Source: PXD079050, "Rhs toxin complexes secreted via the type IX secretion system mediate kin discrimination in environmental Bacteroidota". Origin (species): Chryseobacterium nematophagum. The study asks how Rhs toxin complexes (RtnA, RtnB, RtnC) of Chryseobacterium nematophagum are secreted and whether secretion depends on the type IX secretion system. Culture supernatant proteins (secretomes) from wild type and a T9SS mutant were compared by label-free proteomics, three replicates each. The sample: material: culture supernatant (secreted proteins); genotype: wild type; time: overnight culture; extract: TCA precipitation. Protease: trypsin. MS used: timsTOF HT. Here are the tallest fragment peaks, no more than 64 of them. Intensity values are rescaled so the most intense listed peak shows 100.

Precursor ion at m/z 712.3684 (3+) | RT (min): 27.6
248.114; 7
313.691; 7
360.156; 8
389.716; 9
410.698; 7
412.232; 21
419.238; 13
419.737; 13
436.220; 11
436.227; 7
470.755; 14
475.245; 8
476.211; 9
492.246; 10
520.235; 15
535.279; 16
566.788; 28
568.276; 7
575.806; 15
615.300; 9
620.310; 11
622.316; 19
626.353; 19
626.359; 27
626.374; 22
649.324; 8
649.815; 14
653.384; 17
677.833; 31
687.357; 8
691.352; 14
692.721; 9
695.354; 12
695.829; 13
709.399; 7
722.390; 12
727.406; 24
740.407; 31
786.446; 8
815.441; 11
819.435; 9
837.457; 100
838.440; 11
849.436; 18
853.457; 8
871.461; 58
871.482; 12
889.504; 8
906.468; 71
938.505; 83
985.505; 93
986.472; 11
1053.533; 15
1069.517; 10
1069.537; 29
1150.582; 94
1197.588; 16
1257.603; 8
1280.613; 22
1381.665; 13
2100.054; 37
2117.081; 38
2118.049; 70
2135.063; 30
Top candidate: RLN(deam)LGATSGNPDTPSAGIHGAK
P(correct): 85%
Lower-ranked matches: nothing close
Mods: deamidation on N3 | Mass error: +3.1 ppm | Intensity explained: 54% | Protein match: Uncharacterized protein (D1632_15980, A0A3M7L8X8) | Species: Chryseobacterium nematophagum | Precursor neutral mass: 2134.083 Da | Stretches of unproven order: R1-A6, S8-G9, A16-I18, H19-K22
Ion assignments: 313.691 [b6++], 412.232 [y4+], 419.238 [y9++], 419.737 [y9++ M+1], 436.227 [b9++], 566.788 [y12-H2O++], 575.806 [y12++], 626.359 [b6+], 649.815 [b13++], 653.384 [y7+], 695.829 [y15-H2O++], 709.399 [b7-H2O+], 722.390 [y8-H2O+], 727.406 [b7+], 740.407 [y8+], 819.435 [y9-H2O+], 837.457 [y9+], 853.457 [b9-H2O+], 871.461 [b9+], 938.505 [y10+], 985.505 [b10+], 986.472 [b21-NH3++], 1053.533 [y11+], 1150.582 [y12+], 1197.588 [b12+], 1280.613 [b13-H2O+]